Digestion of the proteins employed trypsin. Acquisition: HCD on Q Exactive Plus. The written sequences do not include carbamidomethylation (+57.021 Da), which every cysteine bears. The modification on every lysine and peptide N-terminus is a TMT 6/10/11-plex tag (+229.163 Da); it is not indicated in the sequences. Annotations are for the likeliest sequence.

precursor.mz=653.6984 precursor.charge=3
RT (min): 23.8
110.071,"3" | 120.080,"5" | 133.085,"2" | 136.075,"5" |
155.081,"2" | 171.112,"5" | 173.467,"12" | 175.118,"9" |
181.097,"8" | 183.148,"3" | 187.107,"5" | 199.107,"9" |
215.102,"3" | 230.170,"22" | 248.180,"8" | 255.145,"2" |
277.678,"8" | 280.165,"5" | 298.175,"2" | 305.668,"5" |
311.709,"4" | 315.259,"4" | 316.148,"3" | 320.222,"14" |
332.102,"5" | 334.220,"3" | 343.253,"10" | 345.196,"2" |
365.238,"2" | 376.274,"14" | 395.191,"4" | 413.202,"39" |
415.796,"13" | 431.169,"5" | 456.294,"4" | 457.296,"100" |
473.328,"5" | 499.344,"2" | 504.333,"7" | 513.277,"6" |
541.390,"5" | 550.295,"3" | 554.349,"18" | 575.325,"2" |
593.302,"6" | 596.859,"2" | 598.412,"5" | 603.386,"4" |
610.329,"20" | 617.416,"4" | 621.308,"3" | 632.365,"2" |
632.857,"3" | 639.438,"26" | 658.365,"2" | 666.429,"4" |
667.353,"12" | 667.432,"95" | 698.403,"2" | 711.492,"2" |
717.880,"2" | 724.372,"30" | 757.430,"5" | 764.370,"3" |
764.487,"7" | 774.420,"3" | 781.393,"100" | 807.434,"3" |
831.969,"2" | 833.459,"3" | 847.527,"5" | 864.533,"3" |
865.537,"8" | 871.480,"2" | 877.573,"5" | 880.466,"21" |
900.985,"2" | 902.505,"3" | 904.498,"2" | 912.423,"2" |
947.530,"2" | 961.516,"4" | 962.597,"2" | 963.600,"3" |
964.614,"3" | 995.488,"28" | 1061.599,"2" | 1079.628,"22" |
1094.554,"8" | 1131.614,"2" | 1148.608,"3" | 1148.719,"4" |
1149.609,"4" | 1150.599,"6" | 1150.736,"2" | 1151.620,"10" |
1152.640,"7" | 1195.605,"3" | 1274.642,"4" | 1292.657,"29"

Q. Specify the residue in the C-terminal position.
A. Arginine (R)

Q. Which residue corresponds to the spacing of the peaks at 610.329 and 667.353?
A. A difference of 57.024 is observed; it matches glycine (G), residue mass 57.021.

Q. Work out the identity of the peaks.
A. 155.08 int(GP), 171.11 int(PT-CO), 175.12 y1, 181.10 int(PT-H2O), 187.11 int(VD-CO), 199.11 int(PT), 215.10 int(VD), 230.17 intact tag, 255.15 y2-NH3, 280.17 int(PTV-H2O), 298.18 int(PTV), 305.67 y6^2, 315.26 a1, 316.15 int(TVD), 343.25 b1, 413.20 int(PTVD), 457.30 b2, 513.28 y5, 554.35 b3, 593.30 y6-NH3, 610.33 y6, 639.44 a4, 667.35 y7, 667.43 b4, 724.37 y8, 764.37 y9-NH3, 764.49 b5, 781.39 y9, 847.53 b6-H2O, 865.54 b6, 880.47 y10, 995.49 y11, 1079.63 b8, 1094.55 y12, 1195.61 y13, 1274.64 y14-H2O, 1292.66 y14

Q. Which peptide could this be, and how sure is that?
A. LNPIPTVDVGGGPPSGPR - 99%
Looks chimeric with: EGELVFGVAR [z=2] - 757.43 b5, 904.50 b6, 947.53 y9, 961.52 b7